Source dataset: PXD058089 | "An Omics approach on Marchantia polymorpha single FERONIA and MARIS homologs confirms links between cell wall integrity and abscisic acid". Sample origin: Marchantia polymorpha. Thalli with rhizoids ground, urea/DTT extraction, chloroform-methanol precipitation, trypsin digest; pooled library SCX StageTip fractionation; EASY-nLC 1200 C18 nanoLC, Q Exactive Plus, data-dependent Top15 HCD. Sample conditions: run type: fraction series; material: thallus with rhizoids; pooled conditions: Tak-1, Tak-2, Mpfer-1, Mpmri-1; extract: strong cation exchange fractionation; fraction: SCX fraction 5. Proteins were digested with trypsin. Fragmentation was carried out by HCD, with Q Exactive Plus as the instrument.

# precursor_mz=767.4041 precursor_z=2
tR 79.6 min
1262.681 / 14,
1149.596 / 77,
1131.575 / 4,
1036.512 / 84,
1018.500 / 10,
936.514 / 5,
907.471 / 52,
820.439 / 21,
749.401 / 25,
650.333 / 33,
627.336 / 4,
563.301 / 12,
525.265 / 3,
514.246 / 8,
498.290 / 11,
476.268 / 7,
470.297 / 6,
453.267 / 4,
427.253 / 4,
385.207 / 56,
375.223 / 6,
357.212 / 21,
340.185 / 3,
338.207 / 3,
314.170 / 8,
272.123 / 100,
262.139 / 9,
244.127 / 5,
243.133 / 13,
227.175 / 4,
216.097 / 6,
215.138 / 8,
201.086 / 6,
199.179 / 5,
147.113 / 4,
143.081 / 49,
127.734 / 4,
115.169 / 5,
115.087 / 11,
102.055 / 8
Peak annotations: 272.123 (b3), 1036.512 (y10), 1149.596 (y11), 385.207 (b4), 907.471 (y9), 143.081 (b2), 650.333 (y6), 749.401 (y7), 820.439 (y8), 357.212 (y3-H2O), 1262.681 (y12), 243.133 (int(EI)), 563.301 (y5), 115.087 (a2), 498.290 (b5), 1018.500 (y10-H2O), 262.139 (y2), 102.055 (immonium E), 314.170 (int(AEI)), 215.138 (int(TL)), 476.268 (y4), 470.297 (a5), 375.223 (y3), 201.086 (int(AE)), 244.127 (a3), 199.179 (int(II-CO)), 627.336 (b6), 1131.575 (y11-H2O), 427.253 (int(AEII)), 227.175 (int(II)), 147.113 (y1)
Peptide call: AAEIIESAVSSTLDK, 0.99
Elemental formula: C65H112N16O26 | Monoisotopic mass: 1532.7934 Da | Bonds covered: 13 of 14